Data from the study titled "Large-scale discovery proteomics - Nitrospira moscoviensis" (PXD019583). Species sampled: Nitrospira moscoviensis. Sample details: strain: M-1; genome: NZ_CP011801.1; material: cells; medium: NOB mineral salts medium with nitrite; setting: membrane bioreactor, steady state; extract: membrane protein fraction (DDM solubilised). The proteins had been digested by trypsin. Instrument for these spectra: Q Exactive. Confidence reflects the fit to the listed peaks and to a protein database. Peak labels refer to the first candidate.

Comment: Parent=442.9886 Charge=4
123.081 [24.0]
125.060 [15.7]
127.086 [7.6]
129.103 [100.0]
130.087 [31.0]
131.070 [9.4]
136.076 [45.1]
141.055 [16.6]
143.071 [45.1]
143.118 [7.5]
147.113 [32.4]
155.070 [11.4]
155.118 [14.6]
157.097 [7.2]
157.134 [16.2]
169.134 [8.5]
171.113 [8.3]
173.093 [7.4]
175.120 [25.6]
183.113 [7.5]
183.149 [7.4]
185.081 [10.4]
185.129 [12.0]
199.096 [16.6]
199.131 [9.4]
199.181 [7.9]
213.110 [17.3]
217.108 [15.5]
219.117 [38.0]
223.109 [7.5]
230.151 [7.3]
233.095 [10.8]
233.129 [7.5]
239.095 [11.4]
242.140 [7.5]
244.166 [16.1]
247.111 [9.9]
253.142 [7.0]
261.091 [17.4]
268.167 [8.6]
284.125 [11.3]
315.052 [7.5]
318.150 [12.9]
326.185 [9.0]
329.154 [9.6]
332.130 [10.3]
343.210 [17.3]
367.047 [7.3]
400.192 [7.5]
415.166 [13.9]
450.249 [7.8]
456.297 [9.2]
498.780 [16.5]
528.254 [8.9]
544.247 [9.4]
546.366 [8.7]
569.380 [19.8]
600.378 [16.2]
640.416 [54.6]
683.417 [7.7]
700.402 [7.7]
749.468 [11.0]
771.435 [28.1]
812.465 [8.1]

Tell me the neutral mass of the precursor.
(m/z − 1.00728) × 4 = 1767.925 Da.

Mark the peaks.
y(1)-H2O = 129.10, y(1)-NH3 = 130.09, y(1) = 147.11, a(2) = 233.10, b(2) = 261.09, b(3) = 332.13, b(4)-H2O = 415.17, y(8) 2+ = 450.25, y(9) 2+ = 498.78, b(5)-H2O = 528.25, y(5) = 546.37, y(6) = 683.42, y(7) = 812.47

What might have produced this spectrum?
MEATLLNPSEHGLTKK
Confidence in the match: 0.99